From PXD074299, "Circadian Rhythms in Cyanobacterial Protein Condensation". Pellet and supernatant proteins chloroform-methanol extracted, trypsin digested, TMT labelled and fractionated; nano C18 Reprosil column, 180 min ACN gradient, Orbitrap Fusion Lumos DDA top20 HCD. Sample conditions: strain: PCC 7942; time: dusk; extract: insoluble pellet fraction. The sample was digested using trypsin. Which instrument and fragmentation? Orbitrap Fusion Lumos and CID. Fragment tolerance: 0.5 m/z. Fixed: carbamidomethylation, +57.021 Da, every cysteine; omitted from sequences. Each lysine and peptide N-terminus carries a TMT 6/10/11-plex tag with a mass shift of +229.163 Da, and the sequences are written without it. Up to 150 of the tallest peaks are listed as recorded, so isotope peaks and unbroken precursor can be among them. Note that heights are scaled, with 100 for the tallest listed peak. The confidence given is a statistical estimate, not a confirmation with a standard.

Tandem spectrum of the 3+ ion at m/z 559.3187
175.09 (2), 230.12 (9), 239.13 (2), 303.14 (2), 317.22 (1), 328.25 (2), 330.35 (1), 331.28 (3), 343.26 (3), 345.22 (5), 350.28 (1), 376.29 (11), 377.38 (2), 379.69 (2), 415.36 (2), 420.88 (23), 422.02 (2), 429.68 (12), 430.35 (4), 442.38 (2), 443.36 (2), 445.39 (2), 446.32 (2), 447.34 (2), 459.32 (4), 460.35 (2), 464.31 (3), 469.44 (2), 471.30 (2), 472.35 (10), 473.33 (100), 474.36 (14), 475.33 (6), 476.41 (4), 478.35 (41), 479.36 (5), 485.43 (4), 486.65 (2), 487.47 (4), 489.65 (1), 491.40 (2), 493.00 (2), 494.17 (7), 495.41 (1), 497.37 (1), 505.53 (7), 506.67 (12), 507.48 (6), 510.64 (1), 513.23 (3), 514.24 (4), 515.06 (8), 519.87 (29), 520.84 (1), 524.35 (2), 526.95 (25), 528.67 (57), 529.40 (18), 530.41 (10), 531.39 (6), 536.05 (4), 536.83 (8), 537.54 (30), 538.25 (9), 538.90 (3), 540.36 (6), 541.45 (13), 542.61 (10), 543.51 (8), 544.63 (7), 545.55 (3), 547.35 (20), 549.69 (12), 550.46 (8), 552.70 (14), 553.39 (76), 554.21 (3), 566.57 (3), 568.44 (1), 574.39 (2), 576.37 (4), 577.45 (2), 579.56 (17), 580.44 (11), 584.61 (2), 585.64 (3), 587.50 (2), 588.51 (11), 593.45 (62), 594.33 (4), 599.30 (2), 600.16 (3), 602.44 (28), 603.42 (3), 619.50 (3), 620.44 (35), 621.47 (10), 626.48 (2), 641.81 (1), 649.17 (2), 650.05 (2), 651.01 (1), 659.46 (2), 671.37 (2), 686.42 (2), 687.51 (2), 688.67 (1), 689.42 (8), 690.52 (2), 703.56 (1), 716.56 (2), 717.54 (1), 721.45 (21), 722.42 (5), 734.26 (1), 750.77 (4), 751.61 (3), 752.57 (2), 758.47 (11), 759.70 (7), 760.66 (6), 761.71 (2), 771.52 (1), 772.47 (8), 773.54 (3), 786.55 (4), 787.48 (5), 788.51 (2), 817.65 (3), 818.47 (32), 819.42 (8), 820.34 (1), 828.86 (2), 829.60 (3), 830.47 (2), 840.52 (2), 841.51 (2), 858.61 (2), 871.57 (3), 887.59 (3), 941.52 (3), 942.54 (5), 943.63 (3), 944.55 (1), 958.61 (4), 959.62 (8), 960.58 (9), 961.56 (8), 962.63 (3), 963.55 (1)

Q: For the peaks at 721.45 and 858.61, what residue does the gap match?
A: The difference is 137.16, which corresponds to histidine (H), residue mass 137.06.

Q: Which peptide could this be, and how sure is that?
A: {"SASTIEHTFPK": "99%"}

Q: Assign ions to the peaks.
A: 376.29 -> y1; 473.33 -> y2; 620.44 -> y3; 721.45 -> y4; 858.61 -> y5; 429.68 -> y5^2; 576.37 -> b4; 689.42 -> b5; 818.47 -> b6; 478.35 -> b7^2; 528.67 -> b8^2; 420.88 -> y5-H2O^2; 519.87 -> b8-H2O^2; 593.45 -> b9-H2O^2; 602.44 -> b9^2 or y3-H2O; 553.39 -> prec-H2O^3; 377.38 -> y1 iso1; 474.36 -> y2 iso1; 577.45 -> b4 iso1; 621.47 -> y3 iso1; 690.52 -> b5 iso1; 722.42 -> y4 iso1; 819.42 -> b6 iso1

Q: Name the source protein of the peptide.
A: Uncharacterized protein (Synpcc7942_0843, Q31PZ5), residues 46 to 56.

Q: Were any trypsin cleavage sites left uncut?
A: Missed cleavages: none.

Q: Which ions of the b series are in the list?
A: b4, b5, b6, b7 and b8.